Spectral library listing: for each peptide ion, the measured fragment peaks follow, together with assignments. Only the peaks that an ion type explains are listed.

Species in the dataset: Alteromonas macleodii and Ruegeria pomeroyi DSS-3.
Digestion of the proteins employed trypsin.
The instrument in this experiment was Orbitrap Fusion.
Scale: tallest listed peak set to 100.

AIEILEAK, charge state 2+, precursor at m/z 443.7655
<pre>
- 157.133 | 100 a2
- 185.128 | 25 b2
- 199.180 | 3 IL-CO internal
- 200.139 | 5 y2-H2O
- 201.088 | 2 EA internal
- 201.123 | 26 y2-NH3
- 215.139 | 29 IE-CO internal
- 218.150 | 32 y2
- 225.123 | 4 IE-H2O internal
- 227.175 | 4 IL internal
- 243.133 | 35 IE internal
- 296.160 | 2 b3-H2O
- 314.170 | 13 b3
- 329.179 | 17 y3-H2O
- 338.207 | 9 IEI-H2O internal
- 347.192 | 14 y3
- 356.217 | 11 IEI internal
- 427.255 | 2 b4
- 460.275 | 21 y4
- 485.260 | 7 EILE internal
- 573.355 | 19 y5
- 684.391 | 10 y6-H2O
- 702.402 | 42 y6
- 815.479 | 2 y7
</pre>
Conf.: very high

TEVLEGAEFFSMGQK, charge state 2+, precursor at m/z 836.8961
<pre>
- 185.165 | 11 VL-CO internal
- 186.087 | 6 GQ internal
- 201.123 | 6 EV-CO internal
- 203.102 | 31 a2
- 213.087 | 7 b2-H2O
- 213.160 | 9 VL internal
- 215.139 | 11 LE-CO internal
- 229.118 | 4 EV internal
- 231.097 | 100 b2
- 235.107 | 9 FS internal
- 243.133 | 10 LE internal
- 258.144 | 5 y2-NH3
- 312.158 | 5 b3-H2O
- 330.166 | 42 b3
- 332.194 | 13 y3
- 463.234 | 10 y4
- 550.264 | 19 y5
- 697.329 | 10 y6
- 844.390 | 10 y7
- 973.430 | 9 y8
- 1044.471 | 5 y9
- 1101.505 | 27 y10
- 1212.538 | 4 y11-H2O
- 1213.542 | 6 y11-NH3
- 1230.544 | 15 y11
- 1231.545 | 18 y11 isotope
- 1343.612 | 17 y12
- 1442.688 | 4 y13
- 1443.701 | 5 y13 isotope
</pre>
Conf.: very high